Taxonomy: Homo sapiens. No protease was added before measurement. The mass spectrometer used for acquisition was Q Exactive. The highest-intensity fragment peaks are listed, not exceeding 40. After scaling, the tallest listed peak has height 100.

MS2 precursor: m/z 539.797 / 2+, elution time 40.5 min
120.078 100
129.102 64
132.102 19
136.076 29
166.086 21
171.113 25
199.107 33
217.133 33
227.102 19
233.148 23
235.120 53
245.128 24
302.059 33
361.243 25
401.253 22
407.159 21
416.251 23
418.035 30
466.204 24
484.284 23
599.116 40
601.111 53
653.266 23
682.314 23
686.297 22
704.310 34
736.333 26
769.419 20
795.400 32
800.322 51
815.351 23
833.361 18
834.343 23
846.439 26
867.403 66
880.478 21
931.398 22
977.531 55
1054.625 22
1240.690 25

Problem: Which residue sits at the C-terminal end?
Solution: That is leucine or isoleucine (L/I).

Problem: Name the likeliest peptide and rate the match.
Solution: TPNEYIKTL
Probability: 0.99
Could also be: -

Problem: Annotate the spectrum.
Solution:
m/z 132.102: y1
m/z 136.076: imm Y
m/z 171.113: a2
m/z 199.107: b2
m/z 233.148: y2
m/z 361.243: y3
m/z 407.159: internal NEY
m/z 846.439: b7
m/z 880.478: y7
m/z 977.531: y8

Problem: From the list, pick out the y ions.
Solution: y1, y2, y3, y7 and y8.

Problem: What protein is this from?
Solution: Microtubule cross-linking factor 2 (MTCL2, O94964), residues 973 to 981.